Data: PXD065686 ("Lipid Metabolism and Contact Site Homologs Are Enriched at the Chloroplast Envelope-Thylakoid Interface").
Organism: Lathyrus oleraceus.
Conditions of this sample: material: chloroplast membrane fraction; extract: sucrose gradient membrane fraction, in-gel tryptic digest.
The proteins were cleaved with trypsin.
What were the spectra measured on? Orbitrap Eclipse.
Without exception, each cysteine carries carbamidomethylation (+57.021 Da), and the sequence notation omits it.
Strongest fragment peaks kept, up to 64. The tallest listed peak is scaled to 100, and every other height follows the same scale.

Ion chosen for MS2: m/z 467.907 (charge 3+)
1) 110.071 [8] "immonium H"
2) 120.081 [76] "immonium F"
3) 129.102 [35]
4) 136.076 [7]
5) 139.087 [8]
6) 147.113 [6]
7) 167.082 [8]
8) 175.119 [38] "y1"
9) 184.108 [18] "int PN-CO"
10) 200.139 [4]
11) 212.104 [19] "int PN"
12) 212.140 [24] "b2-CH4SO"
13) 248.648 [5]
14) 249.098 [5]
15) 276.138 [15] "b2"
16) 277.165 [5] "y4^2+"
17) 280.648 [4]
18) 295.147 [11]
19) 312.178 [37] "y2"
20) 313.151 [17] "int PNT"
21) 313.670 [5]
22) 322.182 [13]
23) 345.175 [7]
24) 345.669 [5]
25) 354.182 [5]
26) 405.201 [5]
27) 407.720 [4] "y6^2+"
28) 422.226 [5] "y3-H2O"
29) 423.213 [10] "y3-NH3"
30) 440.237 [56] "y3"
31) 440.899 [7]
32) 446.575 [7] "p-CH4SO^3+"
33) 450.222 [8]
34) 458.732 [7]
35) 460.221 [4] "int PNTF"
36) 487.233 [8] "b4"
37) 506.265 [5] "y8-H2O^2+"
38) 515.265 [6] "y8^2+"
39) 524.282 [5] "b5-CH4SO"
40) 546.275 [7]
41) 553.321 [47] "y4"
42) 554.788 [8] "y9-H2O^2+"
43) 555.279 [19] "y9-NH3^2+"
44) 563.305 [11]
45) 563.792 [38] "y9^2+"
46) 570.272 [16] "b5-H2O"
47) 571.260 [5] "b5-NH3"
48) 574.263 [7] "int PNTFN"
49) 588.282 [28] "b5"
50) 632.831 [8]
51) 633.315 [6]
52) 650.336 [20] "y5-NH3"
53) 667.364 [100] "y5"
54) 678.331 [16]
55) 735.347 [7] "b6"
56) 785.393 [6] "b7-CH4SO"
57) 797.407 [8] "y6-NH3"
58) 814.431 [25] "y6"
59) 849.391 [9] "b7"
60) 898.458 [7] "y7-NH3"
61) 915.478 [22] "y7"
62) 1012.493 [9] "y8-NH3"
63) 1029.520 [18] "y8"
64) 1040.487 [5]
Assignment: M[Oxidation]KPNTFNLQHR
Conf.: very strong, 99%
Modifications: oxidation on M1 | Formula: C60H96N20O17S | Theoretical neutral mass: 1400.6983 Da | Share of listed intensity explained: 79% | Order taken from the database: M1-K2